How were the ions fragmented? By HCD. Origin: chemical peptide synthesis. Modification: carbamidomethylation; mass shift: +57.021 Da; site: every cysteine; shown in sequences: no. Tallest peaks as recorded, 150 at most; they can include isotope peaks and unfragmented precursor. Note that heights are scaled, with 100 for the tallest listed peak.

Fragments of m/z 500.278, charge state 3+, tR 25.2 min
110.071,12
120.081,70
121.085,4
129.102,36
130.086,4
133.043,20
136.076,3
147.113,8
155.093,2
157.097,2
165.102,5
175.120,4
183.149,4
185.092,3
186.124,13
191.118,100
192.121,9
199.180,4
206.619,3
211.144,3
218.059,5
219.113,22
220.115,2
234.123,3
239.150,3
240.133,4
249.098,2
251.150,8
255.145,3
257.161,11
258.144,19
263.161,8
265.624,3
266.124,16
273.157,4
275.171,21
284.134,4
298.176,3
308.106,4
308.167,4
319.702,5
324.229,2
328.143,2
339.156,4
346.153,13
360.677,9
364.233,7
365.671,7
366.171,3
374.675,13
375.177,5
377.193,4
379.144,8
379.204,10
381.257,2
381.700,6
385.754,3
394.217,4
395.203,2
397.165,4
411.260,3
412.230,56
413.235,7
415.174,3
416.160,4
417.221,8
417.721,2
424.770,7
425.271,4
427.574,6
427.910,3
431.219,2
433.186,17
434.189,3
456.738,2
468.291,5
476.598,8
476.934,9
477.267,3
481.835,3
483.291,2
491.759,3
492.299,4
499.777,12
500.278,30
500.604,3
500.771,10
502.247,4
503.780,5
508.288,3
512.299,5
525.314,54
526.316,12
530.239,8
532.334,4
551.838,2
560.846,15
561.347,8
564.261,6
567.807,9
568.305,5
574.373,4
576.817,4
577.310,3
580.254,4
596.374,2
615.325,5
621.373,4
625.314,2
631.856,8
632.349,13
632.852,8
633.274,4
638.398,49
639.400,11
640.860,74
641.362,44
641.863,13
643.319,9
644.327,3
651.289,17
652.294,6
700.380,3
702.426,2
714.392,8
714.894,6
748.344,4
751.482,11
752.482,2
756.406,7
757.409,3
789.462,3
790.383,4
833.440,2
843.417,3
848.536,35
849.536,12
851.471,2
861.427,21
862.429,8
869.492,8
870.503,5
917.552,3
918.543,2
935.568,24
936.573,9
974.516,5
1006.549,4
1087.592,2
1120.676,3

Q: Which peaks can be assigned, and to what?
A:
* 147.113 = y1
* 275.171 = y2
* 412.230 = y3
* 206.619 = y3^2
* 525.314 = y4
* 263.161 = y4^2
* 638.398 = y5
* 319.702 = y5^2
* 751.482 = y6
* 848.536 = y7
* 424.770 = y7^2
* 935.568 = y8
* 468.291 = y8^2
* 532.334 = y9^2
* 1120.676 = y10
* 560.846 = y10^2
* 640.860 = y11^2
* 427.574 = y11^3
* 714.392 = y12^2
* 476.598 = y12^3
* 219.113 = b2
* 379.144 = b3
* 564.261 = b5
* 651.289 = b6
* 748.344 = b7
* 374.675 = b7^2
* 861.427 = b8
* 431.219 = b8^2
* 974.516 = b9
* 1087.592 = b10
* 129.102 = y1-H2O
* 130.086 = y1-NH3
* 257.161 = y2-H2O
* 258.144 = y2-NH3
* 394.217 = y3-H2O
* 395.203 = y3-NH3
* 508.288 = y4-NH3
* 621.373 = y5-NH3
* 917.552 = y8-H2O
* 918.543 = y8-NH3
* 551.838 = y10-H2O^2
* 631.856 = y11-H2O^2
* 632.349 = y11-NH3^2
* 633.274 = b6-H2O
* 365.671 = b7-H2O^2
* 843.417 = b8-H2O
* 191.118 = a2
* 500.278 = prec^3
* 157.097 = int SP-CO
* 183.149 = int PL-CO
* 185.092 = int SP
* 186.124 = int GK
* 211.144 = int PL
* 218.059 = int CG
* 251.150 = int IH
* 255.145 = int GKS-H2O
* 266.124 = int HQ
* 273.157 = int GKS
* 298.176 = int SPL
* 308.106 = int FC
* 324.229 = int PLI
* 346.153 = int CGK
* 364.233 = int IIH
* 411.260 = int SPLI
* 433.186 = int CGKS
* 574.373 = int PLIIH
* 702.426 = int PLIIHQ
* 110.071 = imm(H)
* 120.081 = imm(F)
* 133.043 = imm(C(cam))
* 121.085 = imm(F) 13C
* 192.121 = a2 13C
* 220.115 = b2 13C
* 366.171 = b7-H2O^2 13C
* 375.177 = b7^2 13C
* 413.235 = y3 13C
* 425.271 = y7^2 13C
* 427.910 = y11^3 13C
* 434.189 = int CGKS 13C
* 476.934 = y12^3 13C
* 477.267 = y12^3 13C2
* 526.316 = y4 13C
* 561.347 = y10^2 13C
* 632.852 = y11-NH3^2 13C
* 639.400 = y5 13C
* 641.362 = y11^2 13C
* 641.863 = y11^2 13C2
* 652.294 = b6 13C
* 714.894 = y12^2 13C
* 752.482 = y6 13C
* 849.536 = y7 13C
* 862.429 = b8 13C
* 936.573 = y8 13C

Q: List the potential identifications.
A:
#1 AFCGKSPLIIHQK (99%)